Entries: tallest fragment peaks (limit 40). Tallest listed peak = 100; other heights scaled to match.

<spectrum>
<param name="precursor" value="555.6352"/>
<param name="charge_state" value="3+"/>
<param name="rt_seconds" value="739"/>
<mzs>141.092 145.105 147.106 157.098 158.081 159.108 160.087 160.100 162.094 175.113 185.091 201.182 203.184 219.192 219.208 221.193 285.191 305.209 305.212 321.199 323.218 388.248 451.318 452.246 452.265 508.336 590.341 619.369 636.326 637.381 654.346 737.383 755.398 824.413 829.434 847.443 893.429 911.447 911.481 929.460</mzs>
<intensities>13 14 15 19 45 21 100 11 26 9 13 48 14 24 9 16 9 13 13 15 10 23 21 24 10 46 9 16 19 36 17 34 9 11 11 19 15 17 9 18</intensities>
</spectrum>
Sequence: [+304.2054]-M[+15.9949]TTTSSVEGK[+304.2054], secure, 99%
Formula: C55[13C]14H121N17[15N]2O25S
Calculated mass: 1663.8912 Da
Error: -4.5 ppm
Share of listed intensity explained: 35%
Backbone bonds with an ion: 7 of 9
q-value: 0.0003
Protein match: Dihydrofolate reductase (Dhfr, P00375)
Protein positions: 38-47
Organism: Mus musculus
Residues whose order the peaks leave open: none
Explained peaks: 305.212 whole tag, 451.318 y1, 452.246 b1, 508.336 y2, 590.341 b3-CH4SO, 619.369 y3-H2O, 636.326 b3-H2O, 637.381 y3, 654.346 b3, 737.383 b4-H2O, 755.398 b4, 824.413 b5-H2O, 911.447 b6-H2O, 929.460 b6

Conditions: The sample comes from Mus musculus. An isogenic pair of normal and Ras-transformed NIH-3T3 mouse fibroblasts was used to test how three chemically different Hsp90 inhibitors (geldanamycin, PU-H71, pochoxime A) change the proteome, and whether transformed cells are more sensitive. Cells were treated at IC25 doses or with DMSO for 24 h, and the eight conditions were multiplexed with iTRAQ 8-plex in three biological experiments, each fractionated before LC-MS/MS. Sample details: material: cultured fibroblast cells; time: 24 h treatment; medium: DMEM with 10% fetal bovine serum; mixed in run: normal NIH-3T3 and Ras-transformed NIH-3T3 cells treated with vehicle (DMSO), geldanamycin, PU-H71 or pochoxime A. Digest: trypsin. The instrument in this experiment was TripleTOF 5600.